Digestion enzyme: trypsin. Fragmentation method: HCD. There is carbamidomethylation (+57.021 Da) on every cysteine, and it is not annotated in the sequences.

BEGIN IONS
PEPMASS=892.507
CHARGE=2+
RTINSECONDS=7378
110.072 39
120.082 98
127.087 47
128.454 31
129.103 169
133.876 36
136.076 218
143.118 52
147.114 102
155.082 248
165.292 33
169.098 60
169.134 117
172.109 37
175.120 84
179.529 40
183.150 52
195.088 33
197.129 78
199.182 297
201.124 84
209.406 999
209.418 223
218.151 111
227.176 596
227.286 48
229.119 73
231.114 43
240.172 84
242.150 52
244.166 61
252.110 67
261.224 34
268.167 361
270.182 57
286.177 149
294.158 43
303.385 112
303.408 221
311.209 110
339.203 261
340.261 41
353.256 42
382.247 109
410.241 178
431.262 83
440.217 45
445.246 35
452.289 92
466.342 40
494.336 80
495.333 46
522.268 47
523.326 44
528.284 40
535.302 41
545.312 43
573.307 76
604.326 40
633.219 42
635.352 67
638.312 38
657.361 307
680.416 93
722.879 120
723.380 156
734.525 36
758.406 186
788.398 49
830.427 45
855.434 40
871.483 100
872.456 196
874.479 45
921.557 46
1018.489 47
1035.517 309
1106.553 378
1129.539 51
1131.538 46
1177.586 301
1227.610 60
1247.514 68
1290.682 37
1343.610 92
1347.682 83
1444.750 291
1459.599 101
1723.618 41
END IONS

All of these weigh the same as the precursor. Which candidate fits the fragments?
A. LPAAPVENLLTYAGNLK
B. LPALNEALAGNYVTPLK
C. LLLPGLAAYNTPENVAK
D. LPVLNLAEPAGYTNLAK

C. Series b and y, matched ions: 2 for A, 1 for B, 15 for C and 2 for D.

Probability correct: 99%
Peaks accounted for:
- y1, 147.114
- y2, 218.151
- y4, 431.262
- y6, 657.361
- y7, 758.406
- y8, 872.456
- y9, 1035.517
- y10, 1106.553
- y11, 1177.586
- y12, 1290.682
- y14, 1444.750
- y14^2, 722.879
- b2, 227.176
- b3, 340.261
- b5, 494.336
- y1-H2O, 129.103
- y2-NH3, 201.124
- y9-NH3, 1018.489
- a2, 199.182
- a5, 466.342
- int. GLA, 242.150
- int. LPG, 268.167
- int. PGLA, 339.203
- int. PGLAA, 410.241
- int. PENV, 440.217
- int. PGLAAY, 573.307
- Imm-Y, 136.076
- y14^2 13C, 723.380